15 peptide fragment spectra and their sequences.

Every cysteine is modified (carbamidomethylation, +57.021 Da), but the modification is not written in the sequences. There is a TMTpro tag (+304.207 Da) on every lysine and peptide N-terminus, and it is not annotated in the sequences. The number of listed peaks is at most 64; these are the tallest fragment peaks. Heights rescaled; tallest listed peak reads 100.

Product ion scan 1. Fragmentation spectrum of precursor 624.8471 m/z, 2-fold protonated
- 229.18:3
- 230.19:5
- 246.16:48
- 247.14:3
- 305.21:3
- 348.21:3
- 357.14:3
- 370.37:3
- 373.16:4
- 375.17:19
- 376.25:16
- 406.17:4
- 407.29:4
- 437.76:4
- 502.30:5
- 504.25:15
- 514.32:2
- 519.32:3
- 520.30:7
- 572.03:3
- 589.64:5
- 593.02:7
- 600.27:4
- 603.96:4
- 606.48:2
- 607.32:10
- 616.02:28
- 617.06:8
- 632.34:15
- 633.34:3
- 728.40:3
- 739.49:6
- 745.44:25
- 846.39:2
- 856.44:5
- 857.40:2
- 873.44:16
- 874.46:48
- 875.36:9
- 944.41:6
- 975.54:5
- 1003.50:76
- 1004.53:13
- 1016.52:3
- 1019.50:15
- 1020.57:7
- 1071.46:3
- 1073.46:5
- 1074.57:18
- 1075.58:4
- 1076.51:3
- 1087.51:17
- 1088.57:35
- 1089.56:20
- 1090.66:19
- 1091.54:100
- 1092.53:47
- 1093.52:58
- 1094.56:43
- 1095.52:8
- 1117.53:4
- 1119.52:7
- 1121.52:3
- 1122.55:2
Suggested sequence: AQQLEEAR
Reliability: 99%
Runners-up: none
Mods: only the fixed ones
Monoisotopic mass: 1247.6795 Da
Error: +0.2 ppm
Intensity explained: 43%
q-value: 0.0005
Order taken from the database: L4-E5
Peak identities: 246.16 y2, 375.17 y3, 373.16 y6^2, 873.44 y7, 376.25 b1, 632.34 b3, 874.46 b5, 1003.50 b6, 1074.57 b7, 229.18 y2-17, 357.14 y3-18, 600.27 y5-17, 348.21 a1, 975.54 a6, 504.25 y4 or b2, 745.44 b4 or y6, 616.02 parent-18^2, 633.34 b3 isotope, 875.36 b5 isotope, 1004.53 b6 isotope, 1075.58 b7 isotope

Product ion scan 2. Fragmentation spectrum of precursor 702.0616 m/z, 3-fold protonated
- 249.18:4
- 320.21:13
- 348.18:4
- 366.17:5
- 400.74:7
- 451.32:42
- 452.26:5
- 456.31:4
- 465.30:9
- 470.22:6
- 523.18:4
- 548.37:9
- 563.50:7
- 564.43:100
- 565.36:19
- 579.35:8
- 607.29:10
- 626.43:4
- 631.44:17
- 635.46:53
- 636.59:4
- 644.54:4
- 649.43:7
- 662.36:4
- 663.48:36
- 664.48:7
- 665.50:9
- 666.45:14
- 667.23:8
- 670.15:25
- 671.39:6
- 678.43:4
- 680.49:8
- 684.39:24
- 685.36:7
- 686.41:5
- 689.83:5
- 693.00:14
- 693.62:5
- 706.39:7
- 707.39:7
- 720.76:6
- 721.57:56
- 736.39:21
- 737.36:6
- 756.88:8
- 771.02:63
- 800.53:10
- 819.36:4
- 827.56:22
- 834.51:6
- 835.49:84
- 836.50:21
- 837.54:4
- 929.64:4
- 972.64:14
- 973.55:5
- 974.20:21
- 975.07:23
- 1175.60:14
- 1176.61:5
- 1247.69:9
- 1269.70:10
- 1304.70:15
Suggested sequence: CSLAVPQDEHVIK
Reliability: 99%
Runners-up: none
Mods: only the fixed ones
Monoisotopic mass: 2103.1644 Da
Error: -0.7 ppm
Intensity explained: 65%
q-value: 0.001
Order taken from the database: C1-L3, P6-D8
Peak identities: 451.32 y1, 564.43 y2, 663.48 y3, 800.53 y4, 400.74 y4^2, 929.64 y5, 1269.70 y8, 635.46 y8^2, 665.50 b3, 736.39 b4, 835.49 b5, 1175.60 b8, 1304.70 b9, 721.57 b10^2, 771.02 b11^2, 827.56 b12^2, 626.43 y8-18^2, 579.35 b8-18^2, 465.30 b1 or y5^2, 452.26 y1 isotope, 565.36 y2 isotope, 664.48 y3 isotope, 737.36 b4 isotope, 836.50 b5 isotope, 1176.61 b8 isotope

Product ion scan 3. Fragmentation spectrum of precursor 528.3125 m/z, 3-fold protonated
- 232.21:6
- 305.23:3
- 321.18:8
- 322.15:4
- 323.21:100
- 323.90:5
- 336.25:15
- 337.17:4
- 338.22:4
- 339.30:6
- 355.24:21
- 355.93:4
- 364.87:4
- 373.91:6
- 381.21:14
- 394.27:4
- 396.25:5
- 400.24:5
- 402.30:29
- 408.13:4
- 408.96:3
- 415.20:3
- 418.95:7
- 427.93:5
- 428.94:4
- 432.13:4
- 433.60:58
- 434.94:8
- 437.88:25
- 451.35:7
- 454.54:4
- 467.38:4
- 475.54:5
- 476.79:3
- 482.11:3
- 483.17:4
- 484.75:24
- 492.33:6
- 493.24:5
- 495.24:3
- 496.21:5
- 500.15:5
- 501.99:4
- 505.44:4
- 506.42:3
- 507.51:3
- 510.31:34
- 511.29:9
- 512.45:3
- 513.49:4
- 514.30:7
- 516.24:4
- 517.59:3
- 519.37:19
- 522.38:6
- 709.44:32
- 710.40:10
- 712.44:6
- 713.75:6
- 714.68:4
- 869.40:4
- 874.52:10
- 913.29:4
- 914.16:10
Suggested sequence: AELGAGAPPAVVAR
Reliability: 90%
Runners-up: none
Mods: only the fixed ones
Monoisotopic mass: 1581.9163 Da
Error: -0.4 ppm
Intensity explained: 21%
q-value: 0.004
Order taken from the database: A1-E2, L3-G6, P8-R14
Peak identities: 709.44 y7, 355.24 y7^2, 505.44 b2, 402.30 b6^2, 874.52 b7, 437.88 b7^2, 710.40 y7 isotope

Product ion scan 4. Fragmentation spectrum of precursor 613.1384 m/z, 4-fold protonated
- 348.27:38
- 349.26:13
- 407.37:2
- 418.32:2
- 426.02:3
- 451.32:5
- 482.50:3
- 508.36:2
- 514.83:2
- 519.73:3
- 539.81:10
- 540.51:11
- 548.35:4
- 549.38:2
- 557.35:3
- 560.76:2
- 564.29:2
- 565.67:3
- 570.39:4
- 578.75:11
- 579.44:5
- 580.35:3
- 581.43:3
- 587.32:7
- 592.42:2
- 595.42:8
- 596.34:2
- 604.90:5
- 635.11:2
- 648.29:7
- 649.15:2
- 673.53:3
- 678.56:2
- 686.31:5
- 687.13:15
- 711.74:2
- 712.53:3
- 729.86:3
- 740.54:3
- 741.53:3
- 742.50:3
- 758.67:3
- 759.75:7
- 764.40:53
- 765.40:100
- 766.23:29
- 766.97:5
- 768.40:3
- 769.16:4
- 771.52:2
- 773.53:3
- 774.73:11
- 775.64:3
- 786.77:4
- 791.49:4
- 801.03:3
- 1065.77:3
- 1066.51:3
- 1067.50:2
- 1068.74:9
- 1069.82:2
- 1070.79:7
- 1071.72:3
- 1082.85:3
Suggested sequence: LKLDSEQLPLRPK
Reliability: 90%
Runners-up: none
Mods: only the fixed ones
Monoisotopic mass: 2448.5250 Da
Error: -0.2 ppm
Intensity explained: 7%
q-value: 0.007
Order taken from the database: K2-D4, S5-E6, Q7-R11
Peak identities: 451.32 y1, 548.35 y2, 578.75 y7^2, 418.32 b1, 539.81 b4^2, 549.38 y2 isotope

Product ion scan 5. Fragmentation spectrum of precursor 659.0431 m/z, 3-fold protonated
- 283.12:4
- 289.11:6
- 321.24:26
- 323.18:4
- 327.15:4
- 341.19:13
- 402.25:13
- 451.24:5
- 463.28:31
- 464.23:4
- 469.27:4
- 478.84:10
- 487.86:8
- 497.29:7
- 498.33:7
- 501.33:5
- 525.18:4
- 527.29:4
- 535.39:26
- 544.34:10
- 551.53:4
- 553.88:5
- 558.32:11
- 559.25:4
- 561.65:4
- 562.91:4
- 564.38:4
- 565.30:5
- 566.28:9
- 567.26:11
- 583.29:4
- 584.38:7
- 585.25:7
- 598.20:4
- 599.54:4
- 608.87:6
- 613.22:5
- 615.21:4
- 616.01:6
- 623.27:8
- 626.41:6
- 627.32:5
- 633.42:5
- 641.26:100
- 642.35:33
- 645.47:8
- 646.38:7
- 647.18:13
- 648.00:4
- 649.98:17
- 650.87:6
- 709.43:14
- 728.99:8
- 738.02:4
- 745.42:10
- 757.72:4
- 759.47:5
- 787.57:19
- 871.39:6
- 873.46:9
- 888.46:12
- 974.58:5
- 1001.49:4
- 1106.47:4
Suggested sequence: DLLVQTLENSGVLNR
Reliability: 90%
Runners-up: none
Mods: only the fixed ones
Monoisotopic mass: 1974.1070 Da
Error: +0.2 ppm
Intensity explained: 27%
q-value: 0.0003
Order taken from the database: D1-V4, N14-R15
Peak identities: 289.11 y2, 402.25 y3, 558.32 y5, 645.47 y6, 759.47 y7, 888.46 y8, 1001.49 y9, 745.42 b4, 873.46 b5, 974.58 b6, 544.34 b7^2, 608.87 b8^2, 709.43 b10^2, 738.02 b11^2, 787.57 b12^2, 535.39 b7-18^2, 559.25 y5 isotope

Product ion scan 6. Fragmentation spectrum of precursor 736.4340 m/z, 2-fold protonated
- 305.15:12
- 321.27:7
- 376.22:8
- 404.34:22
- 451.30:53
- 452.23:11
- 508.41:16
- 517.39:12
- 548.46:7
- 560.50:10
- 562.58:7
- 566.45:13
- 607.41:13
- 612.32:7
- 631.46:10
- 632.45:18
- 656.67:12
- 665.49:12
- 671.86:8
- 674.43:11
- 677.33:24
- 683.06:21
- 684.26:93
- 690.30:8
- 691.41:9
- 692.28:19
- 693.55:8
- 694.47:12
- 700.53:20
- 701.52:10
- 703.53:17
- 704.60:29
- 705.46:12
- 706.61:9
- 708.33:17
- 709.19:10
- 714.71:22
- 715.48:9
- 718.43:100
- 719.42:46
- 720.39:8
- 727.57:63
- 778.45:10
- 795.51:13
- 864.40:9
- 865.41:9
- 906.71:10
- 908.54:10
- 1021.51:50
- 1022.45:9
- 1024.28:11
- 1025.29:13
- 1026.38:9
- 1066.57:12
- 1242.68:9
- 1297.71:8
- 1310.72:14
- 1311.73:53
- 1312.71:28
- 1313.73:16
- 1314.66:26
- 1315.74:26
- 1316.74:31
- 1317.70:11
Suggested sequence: TGTLTENK
Reliability: 95%
Runners-up: none
Mods: only the fixed ones
Monoisotopic mass: 1470.8539 Da
Error: -0.3 ppm
Intensity explained: 22%
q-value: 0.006
Order taken from the database: G2-T3, E6-N7
Peak identities: 451.30 y1, 694.47 y3, 795.51 y4, 908.54 y5, 1066.57 y7, 778.45 b5, 1021.51 b7, 548.46 y2-17, 677.33 b4 or y3-17, 727.57 parent-18^2, 452.23 y1 isotope, 1022.45 b7 isotope

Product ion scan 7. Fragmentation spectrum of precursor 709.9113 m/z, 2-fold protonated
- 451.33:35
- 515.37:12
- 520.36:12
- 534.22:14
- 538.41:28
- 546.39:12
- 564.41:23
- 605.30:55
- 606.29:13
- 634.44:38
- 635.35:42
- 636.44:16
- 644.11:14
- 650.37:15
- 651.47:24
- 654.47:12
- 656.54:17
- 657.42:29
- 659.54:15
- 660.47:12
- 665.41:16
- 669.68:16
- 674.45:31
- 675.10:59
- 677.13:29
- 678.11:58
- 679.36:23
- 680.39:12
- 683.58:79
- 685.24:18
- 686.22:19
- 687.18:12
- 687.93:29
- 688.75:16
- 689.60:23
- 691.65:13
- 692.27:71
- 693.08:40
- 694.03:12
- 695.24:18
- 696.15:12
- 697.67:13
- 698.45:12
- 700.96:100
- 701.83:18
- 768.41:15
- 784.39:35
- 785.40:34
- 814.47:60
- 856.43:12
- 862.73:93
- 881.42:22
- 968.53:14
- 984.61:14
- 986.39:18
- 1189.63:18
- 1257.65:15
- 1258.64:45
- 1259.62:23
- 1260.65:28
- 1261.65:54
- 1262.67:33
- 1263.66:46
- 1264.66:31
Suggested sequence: GQDYLSK
Reliability: 90%
Runners-up: none
Mods: only the fixed ones
Monoisotopic mass: 1417.8062 Da
Error: +1.3 ppm
Intensity explained: 21%
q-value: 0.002
Order taken from the database: G1-D3
Peak identities: 451.33 y1, 538.41 y2, 651.47 y3, 814.47 y4, 605.30 b3, 768.41 b4, 881.42 b5, 968.53 b6, 520.36 y2-18 or y6-18^2, 700.96 parent-18^2, 606.29 b3 isotope

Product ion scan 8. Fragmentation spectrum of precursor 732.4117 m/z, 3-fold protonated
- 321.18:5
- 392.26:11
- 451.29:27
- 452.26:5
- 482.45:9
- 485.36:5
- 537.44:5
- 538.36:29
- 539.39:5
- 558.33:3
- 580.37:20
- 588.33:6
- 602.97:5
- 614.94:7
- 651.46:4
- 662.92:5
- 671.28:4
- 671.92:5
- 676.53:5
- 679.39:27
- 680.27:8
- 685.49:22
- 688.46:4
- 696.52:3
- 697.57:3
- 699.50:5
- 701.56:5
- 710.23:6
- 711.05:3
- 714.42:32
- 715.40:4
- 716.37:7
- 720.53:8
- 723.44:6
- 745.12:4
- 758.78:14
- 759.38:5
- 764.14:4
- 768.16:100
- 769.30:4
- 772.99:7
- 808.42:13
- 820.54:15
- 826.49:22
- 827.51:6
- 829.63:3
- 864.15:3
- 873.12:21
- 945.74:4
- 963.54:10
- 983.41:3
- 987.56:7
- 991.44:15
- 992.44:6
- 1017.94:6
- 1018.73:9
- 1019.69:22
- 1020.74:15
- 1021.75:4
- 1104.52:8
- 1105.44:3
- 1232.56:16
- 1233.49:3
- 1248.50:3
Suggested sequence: SPPSQSVQLNDSLSK
Reliability: 90%
Runners-up: none
Mods: only the fixed ones
Monoisotopic mass: 2194.2091 Da
Error: +1.9 ppm
Intensity explained: 23%
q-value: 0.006
Order taken from the database: P2-V7, Q8-L9, D11-S12
Peak identities: 451.29 y1, 538.36 y2, 651.46 y3, 392.26 b1, 987.56 b7, 614.94 b9^2, 671.92 b10^2, 772.99 b12^2, 829.63 b13^2, 873.12 b14^2, 820.54 b13-18^2, 720.53 b11-18^2 or y4-18, 452.26 y1 isotope, 539.39 y2 isotope

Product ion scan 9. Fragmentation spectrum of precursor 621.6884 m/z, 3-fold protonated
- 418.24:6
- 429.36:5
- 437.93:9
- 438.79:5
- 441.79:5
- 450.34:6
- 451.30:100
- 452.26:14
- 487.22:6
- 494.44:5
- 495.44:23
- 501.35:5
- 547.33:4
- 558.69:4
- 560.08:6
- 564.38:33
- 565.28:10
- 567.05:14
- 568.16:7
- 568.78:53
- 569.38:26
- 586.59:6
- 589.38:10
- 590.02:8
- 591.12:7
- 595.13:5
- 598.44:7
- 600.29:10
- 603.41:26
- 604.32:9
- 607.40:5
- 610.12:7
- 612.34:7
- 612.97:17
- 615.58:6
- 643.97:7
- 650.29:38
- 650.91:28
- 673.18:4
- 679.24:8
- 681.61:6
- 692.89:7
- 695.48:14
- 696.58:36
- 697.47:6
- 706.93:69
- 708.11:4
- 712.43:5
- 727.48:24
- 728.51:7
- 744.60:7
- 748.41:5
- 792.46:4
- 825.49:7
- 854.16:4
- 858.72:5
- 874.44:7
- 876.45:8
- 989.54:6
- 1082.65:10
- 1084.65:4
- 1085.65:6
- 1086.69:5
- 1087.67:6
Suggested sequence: SAGVEQLM[+15.9949]YIK
Reliability: 99%
Runners-up: none
Mods: oxidation on M8
Monoisotopic mass: 1862.0469 Da
Error: -1.9 ppm
Intensity explained: 50%
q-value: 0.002
Order taken from the database: S1-E5
Peak identities: 451.30 y1, 564.38 y2, 727.48 y3, 874.44 y4, 437.93 y4^2, 494.44 y5^2, 748.41 b5, 876.45 b6, 989.54 b7, 495.44 b7^2, 568.78 b8^2, 650.29 b9^2, 706.93 b10^2, 452.26 y1 isotope, 565.28 y2 isotope, 728.51 y3 isotope

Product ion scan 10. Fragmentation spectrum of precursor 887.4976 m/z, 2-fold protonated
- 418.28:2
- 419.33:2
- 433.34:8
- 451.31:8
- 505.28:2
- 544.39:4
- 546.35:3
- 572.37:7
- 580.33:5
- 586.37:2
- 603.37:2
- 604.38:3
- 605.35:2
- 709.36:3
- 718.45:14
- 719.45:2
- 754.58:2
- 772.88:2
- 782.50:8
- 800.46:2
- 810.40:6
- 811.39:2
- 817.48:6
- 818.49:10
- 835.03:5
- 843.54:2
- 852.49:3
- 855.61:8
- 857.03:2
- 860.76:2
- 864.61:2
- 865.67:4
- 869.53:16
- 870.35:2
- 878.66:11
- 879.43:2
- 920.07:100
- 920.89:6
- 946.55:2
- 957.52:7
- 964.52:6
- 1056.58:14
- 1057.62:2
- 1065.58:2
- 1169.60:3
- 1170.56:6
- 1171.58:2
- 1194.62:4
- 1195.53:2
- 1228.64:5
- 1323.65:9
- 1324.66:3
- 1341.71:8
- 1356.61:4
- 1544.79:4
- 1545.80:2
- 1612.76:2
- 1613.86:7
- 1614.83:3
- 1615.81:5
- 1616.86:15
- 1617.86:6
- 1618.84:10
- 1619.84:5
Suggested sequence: QLGDVFTEEK
Reliability: 99%
Runners-up: none
Mods: only the fixed ones
Monoisotopic mass: 1772.9806 Da
Error: +0.0 ppm
Intensity explained: 31%
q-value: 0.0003
Order taken from the database: none
Peak identities: 451.31 y1, 580.33 y2, 709.36 y3, 810.40 y4, 957.52 y5, 1056.58 y6, 1228.64 y8, 1341.71 y9, 546.35 b2, 603.37 b3, 718.45 b4, 817.48 b5, 964.52 b6, 1065.58 b7, 1194.62 b8, 1323.65 b9, 586.37 b3-17, 800.46 b5-17, 946.55 b6-18, 878.66 parent-18^2, 719.45 b4 isotope, 811.39 y4 isotope, 1057.62 y6 isotope, 1195.53 b8 isotope

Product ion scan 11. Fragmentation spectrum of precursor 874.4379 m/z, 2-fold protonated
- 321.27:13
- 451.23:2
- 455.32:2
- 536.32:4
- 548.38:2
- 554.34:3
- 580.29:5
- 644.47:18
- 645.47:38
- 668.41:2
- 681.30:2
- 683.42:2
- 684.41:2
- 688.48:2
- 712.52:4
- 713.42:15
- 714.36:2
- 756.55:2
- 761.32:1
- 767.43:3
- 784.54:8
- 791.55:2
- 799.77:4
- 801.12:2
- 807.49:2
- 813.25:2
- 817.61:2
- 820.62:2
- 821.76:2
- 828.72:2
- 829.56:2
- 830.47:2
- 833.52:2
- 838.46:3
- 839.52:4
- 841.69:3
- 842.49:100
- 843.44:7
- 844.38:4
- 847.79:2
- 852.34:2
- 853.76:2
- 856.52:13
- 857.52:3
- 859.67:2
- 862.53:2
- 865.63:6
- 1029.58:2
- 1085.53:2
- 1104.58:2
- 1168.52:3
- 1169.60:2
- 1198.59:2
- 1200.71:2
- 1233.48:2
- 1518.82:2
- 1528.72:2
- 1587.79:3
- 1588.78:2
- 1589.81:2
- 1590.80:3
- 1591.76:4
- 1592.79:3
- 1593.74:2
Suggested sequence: CDTYQLIM[+15.9949]EVR
Reliability: 90%
Runners-up: none
Mods: oxidation on M8
Monoisotopic mass: 1746.8605 Da
Error: +0.4 ppm
Intensity explained: 6%
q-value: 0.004
Order taken from the database: C1-D2, T3-L6, M8-R11
Peak identities: 1168.52 y9, 580.29 b2, 1085.53 b6, 1198.59 b7, 865.63 parent-18^2, 1169.60 y9 isotope

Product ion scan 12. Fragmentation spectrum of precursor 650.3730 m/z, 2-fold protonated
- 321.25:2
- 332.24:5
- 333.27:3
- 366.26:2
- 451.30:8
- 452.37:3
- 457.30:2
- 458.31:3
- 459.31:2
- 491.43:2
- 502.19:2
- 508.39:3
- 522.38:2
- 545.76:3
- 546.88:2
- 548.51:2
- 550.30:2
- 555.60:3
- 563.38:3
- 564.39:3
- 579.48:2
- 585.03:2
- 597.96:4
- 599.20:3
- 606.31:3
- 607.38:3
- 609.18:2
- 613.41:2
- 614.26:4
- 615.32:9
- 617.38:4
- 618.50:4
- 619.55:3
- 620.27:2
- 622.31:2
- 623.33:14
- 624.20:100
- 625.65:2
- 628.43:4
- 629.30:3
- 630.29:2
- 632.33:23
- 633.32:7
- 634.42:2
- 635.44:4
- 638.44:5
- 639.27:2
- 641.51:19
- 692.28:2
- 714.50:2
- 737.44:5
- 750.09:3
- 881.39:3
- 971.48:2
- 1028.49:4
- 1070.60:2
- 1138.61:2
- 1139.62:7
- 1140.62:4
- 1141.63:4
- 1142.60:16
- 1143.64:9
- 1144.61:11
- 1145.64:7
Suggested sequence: SVFVSGFPR
Reliability: 90%
Runners-up: none
Mods: only the fixed ones
Monoisotopic mass: 1298.7308 Da
Error: +0.5 ppm
Intensity explained: 11%
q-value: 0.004
Order taken from the database: S1-F3, S5-G6, P8-R9
Peak identities: 563.38 y5, 638.44 b3, 737.44 b4, 881.39 b6, 1028.49 b7, 641.51 parent-18^2, 639.27 b3 isotope

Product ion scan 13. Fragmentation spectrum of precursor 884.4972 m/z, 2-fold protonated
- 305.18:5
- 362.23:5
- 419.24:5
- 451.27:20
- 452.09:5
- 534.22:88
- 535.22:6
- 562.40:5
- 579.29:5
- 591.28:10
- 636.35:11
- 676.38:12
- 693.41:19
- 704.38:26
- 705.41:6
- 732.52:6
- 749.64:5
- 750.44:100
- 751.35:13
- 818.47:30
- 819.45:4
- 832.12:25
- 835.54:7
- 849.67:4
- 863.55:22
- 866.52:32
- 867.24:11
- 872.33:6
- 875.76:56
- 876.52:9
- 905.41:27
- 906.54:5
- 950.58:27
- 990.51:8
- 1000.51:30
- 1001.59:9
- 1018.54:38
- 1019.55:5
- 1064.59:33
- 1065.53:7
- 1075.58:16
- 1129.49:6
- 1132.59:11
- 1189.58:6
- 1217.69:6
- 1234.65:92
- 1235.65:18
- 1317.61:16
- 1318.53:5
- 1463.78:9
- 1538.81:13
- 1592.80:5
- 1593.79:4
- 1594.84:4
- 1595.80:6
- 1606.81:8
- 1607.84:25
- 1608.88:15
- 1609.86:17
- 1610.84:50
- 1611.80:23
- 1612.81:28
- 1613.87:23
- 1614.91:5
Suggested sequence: GGDGINSIGGGQK
Reliability: 99%
Runners-up: none
Mods: only the fixed ones
Monoisotopic mass: 1766.9772 Da
Error: +1.5 ppm
Intensity explained: 70%
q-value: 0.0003
Order taken from the database: none
Peak identities: 451.27 y1, 579.29 y2, 636.35 y3, 693.41 y4, 750.44 y5, 863.55 y6, 950.58 y7, 1064.59 y8, 1234.65 y10, 362.23 b1, 419.24 b2, 534.22 b3, 591.28 b4, 704.38 b5, 818.47 b6, 905.41 b7, 1018.54 b8, 1075.58 b9, 1132.59 b10, 1189.58 b11, 1317.61 b12, 562.40 y2-17, 732.52 y5-18, 1217.69 y10-17, 1000.51 b8-18, 990.51 a8, 676.38 a5 or y4-17, 875.76 parent-18^2, 452.09 y1 isotope, 535.22 b3 isotope, 705.41 b5 isotope, 751.35 y5 isotope, 819.45 b6 isotope, 906.54 b7 isotope, 1001.59 b8-18 isotope, 1019.55 b8 isotope, 1065.53 y8 isotope, 1235.65 y10 isotope, 1318.53 b12 isotope

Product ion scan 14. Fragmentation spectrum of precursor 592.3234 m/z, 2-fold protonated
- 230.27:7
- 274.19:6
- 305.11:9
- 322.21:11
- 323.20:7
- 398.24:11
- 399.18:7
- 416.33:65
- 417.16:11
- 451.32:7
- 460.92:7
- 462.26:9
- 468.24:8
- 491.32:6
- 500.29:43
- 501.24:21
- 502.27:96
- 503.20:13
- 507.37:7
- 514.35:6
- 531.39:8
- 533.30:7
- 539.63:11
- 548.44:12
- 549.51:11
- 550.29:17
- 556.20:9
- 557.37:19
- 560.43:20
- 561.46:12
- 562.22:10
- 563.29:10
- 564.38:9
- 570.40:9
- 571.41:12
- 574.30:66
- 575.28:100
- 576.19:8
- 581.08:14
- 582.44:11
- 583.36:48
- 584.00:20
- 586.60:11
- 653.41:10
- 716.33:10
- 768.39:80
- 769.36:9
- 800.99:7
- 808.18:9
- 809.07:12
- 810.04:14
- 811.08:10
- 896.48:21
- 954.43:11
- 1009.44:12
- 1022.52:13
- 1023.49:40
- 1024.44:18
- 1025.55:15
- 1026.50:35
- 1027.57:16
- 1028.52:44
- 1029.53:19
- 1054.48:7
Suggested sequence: YNADQIR
Reliability: 98%
Runners-up: none
Mods: only the fixed ones
Monoisotopic mass: 1182.6318 Da
Error: +0.4 ppm
Intensity explained: 25%
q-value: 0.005
Order taken from the database: none
Peak identities: 416.33 y3, 531.39 y4, 716.33 y6, 468.24 b1, 582.44 b2, 653.41 b3, 768.39 b4, 896.48 b5, 1009.44 b6, 398.24 y3-18, 514.35 y4-17, 583.36 parent-18^2, 417.16 y3 isotope, 769.36 b4 isotope

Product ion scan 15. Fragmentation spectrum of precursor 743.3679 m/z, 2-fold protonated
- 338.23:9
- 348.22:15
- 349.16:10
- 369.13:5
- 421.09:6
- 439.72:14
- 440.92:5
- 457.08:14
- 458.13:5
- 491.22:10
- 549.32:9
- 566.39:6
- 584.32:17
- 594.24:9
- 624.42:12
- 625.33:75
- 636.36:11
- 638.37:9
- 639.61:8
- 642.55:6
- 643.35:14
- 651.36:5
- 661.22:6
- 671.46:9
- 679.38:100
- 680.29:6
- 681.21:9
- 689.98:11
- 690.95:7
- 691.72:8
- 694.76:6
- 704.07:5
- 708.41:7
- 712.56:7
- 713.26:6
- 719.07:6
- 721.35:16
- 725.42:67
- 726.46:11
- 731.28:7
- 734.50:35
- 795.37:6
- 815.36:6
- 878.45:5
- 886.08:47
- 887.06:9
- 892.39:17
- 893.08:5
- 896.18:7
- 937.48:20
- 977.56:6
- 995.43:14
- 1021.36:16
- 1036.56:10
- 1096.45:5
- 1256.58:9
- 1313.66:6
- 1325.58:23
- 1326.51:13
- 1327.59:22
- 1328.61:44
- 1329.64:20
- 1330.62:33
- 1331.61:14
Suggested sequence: CESNTVTQSR
Reliability: 90%
Runners-up: none
Mods: only the fixed ones
Monoisotopic mass: 1484.7214 Da
Error: -0.1 ppm
Intensity explained: 15%
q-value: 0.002
Order taken from the database: Q8-R10
Peak identities: 491.22 y4, 892.39 y8, 1021.36 y9, 594.24 b2, 681.21 b3, 795.37 b4, 896.18 b5, 995.43 b6, 1096.45 b7, 878.45 b5-18, 977.56 b6-18, 566.39 a2, 734.50 parent-18^2

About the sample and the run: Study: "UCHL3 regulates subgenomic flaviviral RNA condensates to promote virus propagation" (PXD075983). In terms of species, the sample is from Homo sapiens. The study asks which host proteins associate with Zika virus subgenomic flaviviral RNA (sfRNA) during infection. HEK293 cells expressing a BoxB-tagged sfRNA or a control RNA motif together with the BASU biotin ligase were infected with Zika virus or mock-infected, and biotinylated proteins were captured on streptavidin and quantified by isobaric-labelled LC-MS/MS. Sample details: strain: HEK293; material: streptavidin pulldown of cell lysate; extract: biotinylated proteins (BASU proximity labelling, streptavidin enrichment); mixed conditions: ZIKV sfRNA-BoxB or control RNA motif, Zika virus or mock infection. Enzymatic digestion was performed using trypsin. Setup: Q Exactive HF, CID. Fragments were measured at unit resolution, so match them within 0.5 m/z.